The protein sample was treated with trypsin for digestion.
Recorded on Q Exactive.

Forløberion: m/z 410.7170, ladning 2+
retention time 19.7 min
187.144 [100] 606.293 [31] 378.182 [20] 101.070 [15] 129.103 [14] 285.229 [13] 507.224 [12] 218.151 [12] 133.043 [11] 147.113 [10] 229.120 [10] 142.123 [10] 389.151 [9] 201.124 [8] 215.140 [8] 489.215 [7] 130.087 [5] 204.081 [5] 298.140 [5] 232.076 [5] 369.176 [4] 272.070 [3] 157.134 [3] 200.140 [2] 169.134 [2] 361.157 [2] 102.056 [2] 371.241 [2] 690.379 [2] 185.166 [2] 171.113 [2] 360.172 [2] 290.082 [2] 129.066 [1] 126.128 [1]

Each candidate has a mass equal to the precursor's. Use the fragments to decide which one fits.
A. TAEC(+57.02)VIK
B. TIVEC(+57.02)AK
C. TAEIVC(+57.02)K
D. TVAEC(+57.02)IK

Answer B: TIVEC(+57.02)AK.

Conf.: 99%
Peak annotations: 147.113 y1, 218.151 y2, 378.182 y3, 507.224 y4, 606.293 y5, 215.140 b2, 129.103 y1-H2O, 130.087 y1-NH3, 200.140 y2-H2O, 201.124 y2-NH3, 360.172 y3-H2O, 361.157 y3-NH3, 489.215 y4-H2O, 187.144 a2, 204.081 int(C(+57.02)A-CO), 229.120 int(VE), 232.076 int(C(+57.02)A), 272.070 int(EC(+57.02)-H2O), 290.082 int(EC(+57.02)), 389.151 int(VEC(+57.02)), 102.056 immonium E, 133.043 immonium C(cam)